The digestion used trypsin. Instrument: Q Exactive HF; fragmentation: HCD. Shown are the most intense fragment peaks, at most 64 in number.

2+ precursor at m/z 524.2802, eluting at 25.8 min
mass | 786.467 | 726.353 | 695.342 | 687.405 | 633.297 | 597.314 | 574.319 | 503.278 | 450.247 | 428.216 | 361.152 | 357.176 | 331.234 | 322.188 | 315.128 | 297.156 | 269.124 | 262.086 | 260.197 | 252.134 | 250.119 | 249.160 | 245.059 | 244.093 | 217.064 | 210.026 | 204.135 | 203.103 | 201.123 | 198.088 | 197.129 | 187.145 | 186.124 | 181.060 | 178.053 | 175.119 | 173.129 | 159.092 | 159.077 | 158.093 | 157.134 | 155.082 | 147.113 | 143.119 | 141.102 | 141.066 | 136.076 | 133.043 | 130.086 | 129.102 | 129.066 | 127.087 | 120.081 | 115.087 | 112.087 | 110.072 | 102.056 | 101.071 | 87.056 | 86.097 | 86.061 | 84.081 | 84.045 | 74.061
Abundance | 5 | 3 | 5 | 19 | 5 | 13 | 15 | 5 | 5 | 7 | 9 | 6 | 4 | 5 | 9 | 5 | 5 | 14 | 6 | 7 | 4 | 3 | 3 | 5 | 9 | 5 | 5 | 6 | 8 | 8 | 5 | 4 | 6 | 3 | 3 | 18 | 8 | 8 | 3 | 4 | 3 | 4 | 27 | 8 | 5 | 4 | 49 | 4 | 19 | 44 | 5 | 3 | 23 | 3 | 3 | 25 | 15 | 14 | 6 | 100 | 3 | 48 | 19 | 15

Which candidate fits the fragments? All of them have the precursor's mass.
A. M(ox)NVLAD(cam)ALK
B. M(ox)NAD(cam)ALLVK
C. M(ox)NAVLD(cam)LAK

A.

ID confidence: high, 90%
Peak annotations:
m/z 84.081: Imm-K-NH3
m/z 86.097: Imm-L/I
m/z 87.056: Imm-N
m/z 129.102: y1-H2O
m/z 130.086: y1-NH3
m/z 147.113: y1
m/z 198.088: b2-CH4SO
m/z 245.059: b2-NH3
m/z 260.197: y2
m/z 262.086: b2
m/z 297.156: b3-CH4SO
m/z 315.128: AD(cam)A internal
m/z 331.234: y3
m/z 357.176: LAD(cam) internal
m/z 361.152: b3
m/z 428.216: LAD(cam)A internal
m/z 503.278: y4
m/z 574.319: y5
m/z 687.405: y6
m/z 786.467: y7